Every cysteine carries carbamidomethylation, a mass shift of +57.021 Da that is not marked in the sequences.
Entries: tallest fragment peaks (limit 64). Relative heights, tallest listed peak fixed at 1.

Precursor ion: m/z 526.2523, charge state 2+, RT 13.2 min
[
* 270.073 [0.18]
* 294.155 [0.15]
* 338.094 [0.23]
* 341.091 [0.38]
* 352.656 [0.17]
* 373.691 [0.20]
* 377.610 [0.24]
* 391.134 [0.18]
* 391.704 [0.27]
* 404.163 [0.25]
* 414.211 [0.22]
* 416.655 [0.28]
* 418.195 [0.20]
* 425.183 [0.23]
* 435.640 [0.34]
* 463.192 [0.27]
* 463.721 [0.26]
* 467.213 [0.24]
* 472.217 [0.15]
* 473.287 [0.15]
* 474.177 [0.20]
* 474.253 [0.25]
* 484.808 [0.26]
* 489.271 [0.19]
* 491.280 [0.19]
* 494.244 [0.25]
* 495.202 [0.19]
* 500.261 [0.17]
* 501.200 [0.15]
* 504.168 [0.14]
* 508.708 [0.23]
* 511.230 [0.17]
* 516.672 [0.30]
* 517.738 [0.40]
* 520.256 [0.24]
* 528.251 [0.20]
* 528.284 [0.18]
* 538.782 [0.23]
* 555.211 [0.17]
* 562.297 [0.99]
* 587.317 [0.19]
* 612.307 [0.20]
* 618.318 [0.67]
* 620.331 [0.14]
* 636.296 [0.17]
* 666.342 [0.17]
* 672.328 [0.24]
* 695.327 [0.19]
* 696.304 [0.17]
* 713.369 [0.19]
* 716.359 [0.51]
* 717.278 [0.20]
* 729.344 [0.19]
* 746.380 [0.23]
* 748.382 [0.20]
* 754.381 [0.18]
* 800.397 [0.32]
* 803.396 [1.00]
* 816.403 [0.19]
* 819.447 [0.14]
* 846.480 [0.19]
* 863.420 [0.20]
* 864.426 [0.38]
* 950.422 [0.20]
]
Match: TM(+15.99)SENLQGR
Match probability: 0.90
Modified residues: oxidation on M2 | Elemental formula: C40H70N14O17S | Bonds covered: 4 of 8 | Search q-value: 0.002 | Taxon: Caulobacter vibrioides | Order not shown by the fragments: N5-R9
Labelled peaks: 587.317: y5+ | 716.359: y6+ +E | 803.396: y7+ +S | 950.422: y8+ +M(+15.99)

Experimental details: Taxon: Caulobacter vibrioides NA1000. The sample: strain: NA1000; material: whole cells. Peptides were produced with trypsin as the protease. Acquisition instrument: timsTOF Pro.